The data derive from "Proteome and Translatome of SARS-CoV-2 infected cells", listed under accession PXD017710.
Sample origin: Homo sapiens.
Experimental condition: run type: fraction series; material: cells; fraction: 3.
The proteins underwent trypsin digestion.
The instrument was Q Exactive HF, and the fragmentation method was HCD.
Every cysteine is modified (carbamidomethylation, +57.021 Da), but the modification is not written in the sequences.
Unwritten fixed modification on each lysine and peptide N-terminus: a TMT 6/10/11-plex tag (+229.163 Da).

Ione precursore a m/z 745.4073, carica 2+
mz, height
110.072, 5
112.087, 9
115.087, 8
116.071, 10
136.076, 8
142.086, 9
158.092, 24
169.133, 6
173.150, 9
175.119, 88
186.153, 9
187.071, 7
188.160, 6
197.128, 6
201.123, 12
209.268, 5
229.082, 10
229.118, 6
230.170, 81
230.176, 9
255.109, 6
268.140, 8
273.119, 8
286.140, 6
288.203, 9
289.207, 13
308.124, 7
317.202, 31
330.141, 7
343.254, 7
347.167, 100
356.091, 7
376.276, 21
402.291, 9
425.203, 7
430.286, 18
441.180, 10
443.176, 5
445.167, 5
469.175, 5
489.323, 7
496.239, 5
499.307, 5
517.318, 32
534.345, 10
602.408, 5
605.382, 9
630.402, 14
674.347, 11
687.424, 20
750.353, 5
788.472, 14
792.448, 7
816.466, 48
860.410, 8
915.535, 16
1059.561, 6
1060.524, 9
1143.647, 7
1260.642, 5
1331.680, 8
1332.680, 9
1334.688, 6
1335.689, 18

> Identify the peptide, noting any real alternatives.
{"SLSLGEVLDGDR": "confident, 99%"}

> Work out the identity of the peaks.
y1 175.119 | y3 347.167 | y6 674.347 | y8 860.410 | y10 1060.524 | b1 317.202 | b2 430.286 | b3 517.318 | b4 630.402 | b5 687.424 | b6 816.466 | b7 915.535 | b9 1143.647 | y1-NH3 158.092 | y2-NH3 273.119 | y3-NH3 330.141 | y4-NH3 445.167 | b3-H2O 499.307 | a1 289.207 | a2 402.291 | a3 489.323 | a4 602.408 | a6 788.472 | GE internal 187.071 | LS internal 201.123 | EV internal 229.118 | GEV internal 286.140 | imm R-NH3 112.087 | intact tag 230.170

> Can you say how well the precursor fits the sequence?
+0.9 ppm, based on a calculated m/z of 745.4066.

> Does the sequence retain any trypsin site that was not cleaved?
None present.

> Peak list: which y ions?
y1, y3, y6, y8 and y10.

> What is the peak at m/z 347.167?
Peak at m/z 347.167, assigned y3: the last 3 residues (GDR), charge 1+.